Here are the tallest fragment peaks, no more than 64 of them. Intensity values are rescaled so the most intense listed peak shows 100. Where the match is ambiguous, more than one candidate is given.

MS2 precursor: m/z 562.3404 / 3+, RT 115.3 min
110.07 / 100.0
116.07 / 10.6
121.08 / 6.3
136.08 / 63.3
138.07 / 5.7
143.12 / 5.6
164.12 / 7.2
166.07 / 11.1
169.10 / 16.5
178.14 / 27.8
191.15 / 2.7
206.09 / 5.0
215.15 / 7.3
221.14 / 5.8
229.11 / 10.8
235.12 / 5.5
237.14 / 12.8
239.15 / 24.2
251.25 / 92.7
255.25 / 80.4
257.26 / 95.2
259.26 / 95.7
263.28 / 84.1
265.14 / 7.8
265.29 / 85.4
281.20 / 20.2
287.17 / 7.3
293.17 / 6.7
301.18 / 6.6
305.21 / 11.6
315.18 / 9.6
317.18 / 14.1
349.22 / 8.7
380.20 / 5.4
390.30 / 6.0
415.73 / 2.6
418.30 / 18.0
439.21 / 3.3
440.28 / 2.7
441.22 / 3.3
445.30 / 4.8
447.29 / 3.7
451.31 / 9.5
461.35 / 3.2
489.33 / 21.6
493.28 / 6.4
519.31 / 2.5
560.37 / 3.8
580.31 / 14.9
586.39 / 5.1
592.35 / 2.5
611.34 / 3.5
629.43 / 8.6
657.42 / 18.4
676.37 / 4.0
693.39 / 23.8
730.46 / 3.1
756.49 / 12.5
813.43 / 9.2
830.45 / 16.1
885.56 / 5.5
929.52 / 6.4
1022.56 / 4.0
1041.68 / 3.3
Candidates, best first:
- (+304.21)-IAPAVVHIELYR (confidence 0.99)
Mods: a TMTpro tag on the N-terminus | Mass error: -0.2 ppm | Backbone bonds with an ion: 8 of 11 | Protein match: Serine protease HTRA1 (Htra1, A0A8C2MY60) | Residues whose order the peaks leave open: E9-R12
Annotation:
110.07 / 100.0 = imm. H
116.07 / 10.6 = unassigned
121.08 / 6.3 = unassigned
136.08 / 63.3 = imm. Y
138.07 / 5.7 = unassigned
143.12 / 5.6 = unassigned
164.12 / 7.2 = unassigned
166.07 / 11.1 = unassigned
169.10 / 16.5 = unassigned
178.14 / 27.8 = unassigned
191.15 / 2.7 = unassigned
206.09 / 5.0 = unassigned
215.15 / 7.3 = unassigned
221.14 / 5.8 = unassigned
229.11 / 10.8 = unassigned
235.12 / 5.5 = unassigned
237.14 / 12.8 = unassigned
239.15 / 24.2 = unassigned
251.25 / 92.7 = unassigned
255.25 / 80.4 = unassigned
257.26 / 95.2 = unassigned
259.26 / 95.7 = unassigned
263.28 / 84.1 = unassigned
265.14 / 7.8 = unassigned
265.29 / 85.4 = unassigned
281.20 / 20.2 = unassigned
287.17 / 7.3 = unassigned
293.17 / 6.7 = unassigned
301.18 / 6.6 = unassigned
305.21 / 11.6 = intact tag
315.18 / 9.6 = unassigned
317.18 / 14.1 = unassigned
349.22 / 8.7 = unassigned
380.20 / 5.4 = unassigned
390.30 / 6.0 = a1
415.73 / 2.6 = y6++
418.30 / 18.0 = b1
439.21 / 3.3 = unassigned
440.28 / 2.7 = unassigned
441.22 / 3.3 = unassigned
445.30 / 4.8 = unassigned
447.29 / 3.7 = unassigned
451.31 / 9.5 = unassigned
461.35 / 3.2 = unassigned
489.33 / 21.6 = b2
493.28 / 6.4 = internal HIEL
519.31 / 2.5 = unassigned
560.37 / 3.8 = unassigned
580.31 / 14.9 = y4
586.39 / 5.1 = b3
592.35 / 2.5 = unassigned
611.34 / 3.5 = unassigned
629.43 / 8.6 = a4
657.42 / 18.4 = b4
676.37 / 4.0 = y5-NH3
693.39 / 23.8 = y5
730.46 / 3.1 = unassigned
756.49 / 12.5 = b5
813.43 / 9.2 = y6-NH3
830.45 / 16.1 = y6
885.56 / 5.5 = unassigned
929.52 / 6.4 = y7
1022.56 / 4.0 = unassigned
1041.68 / 3.3 = unassigned

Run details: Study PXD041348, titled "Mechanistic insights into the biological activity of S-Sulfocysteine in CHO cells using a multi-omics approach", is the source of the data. The sample under study is from Cricetulus griseus. Recorded for this sample: run type: fraction series; strain: CHO-K1 GS; material: cells; extract: tryptic peptides, high pH reversed-phase fraction; fraction: fraction 4. The protein sample was treated with trypsin for digestion. The instrument was timsTOF Pro.